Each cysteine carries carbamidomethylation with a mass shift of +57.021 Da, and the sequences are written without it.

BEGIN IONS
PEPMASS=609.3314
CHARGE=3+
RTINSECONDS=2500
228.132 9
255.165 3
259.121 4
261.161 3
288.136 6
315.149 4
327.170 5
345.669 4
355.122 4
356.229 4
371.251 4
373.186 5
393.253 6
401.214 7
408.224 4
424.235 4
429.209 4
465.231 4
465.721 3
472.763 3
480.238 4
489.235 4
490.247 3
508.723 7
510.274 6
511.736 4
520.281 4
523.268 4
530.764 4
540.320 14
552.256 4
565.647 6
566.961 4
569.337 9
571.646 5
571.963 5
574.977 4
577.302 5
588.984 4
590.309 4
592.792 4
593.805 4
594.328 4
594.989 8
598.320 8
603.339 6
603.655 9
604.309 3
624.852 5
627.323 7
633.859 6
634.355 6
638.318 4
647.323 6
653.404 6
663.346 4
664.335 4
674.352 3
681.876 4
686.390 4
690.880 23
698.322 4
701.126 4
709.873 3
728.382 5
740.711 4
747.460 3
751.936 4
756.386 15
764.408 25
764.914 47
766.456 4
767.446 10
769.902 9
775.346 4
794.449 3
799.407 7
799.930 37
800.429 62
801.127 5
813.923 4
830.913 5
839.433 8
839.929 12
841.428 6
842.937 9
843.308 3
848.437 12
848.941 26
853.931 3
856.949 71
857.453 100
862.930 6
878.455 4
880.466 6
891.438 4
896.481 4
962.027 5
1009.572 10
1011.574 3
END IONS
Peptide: INAFNEKLENLFFVK - very strong
Calculated monoisotopic mass: 1824.9774 Da
Mass error: -2.8 ppm
Intensity explained: 56%
Bonds covered: 12 of 14
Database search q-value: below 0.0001
Order not fixed by the main ion series: F13-K15
Ion assignments: b2 228.132 | y3 393.253 | b4-NH3 429.209 | y4 540.320 | y9++ 569.337 | precursor-H2O+++ 603.339 | precursor-NH3+++ 603.655 | y10-H2O++ 624.852 | y10++ 633.859 | y10++ isotope 634.355 | y5 653.404 | y11-H2O++ 681.876 | y11++ 690.880 | y12++ 764.408 | y12++ isotope 764.914 | y6 767.446 | b7-H2O 799.407 | y13++ 799.930 | y13++ isotope 800.429 | y14-NH3++ 848.437 | y14++ 856.949 | y14++ isotope 857.453 | y7 896.481 | y8 1009.572

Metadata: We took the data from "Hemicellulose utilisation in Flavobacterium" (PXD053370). The analysed material came from Flavobacterium sp. F52. Conditions of this sample: strain: DSM2064 (UW101); material: whole cells; medium: minimal A medium with xyloglucan. Peptides were produced with trypsin as the protease. Spectra from Orbitrap Fusion.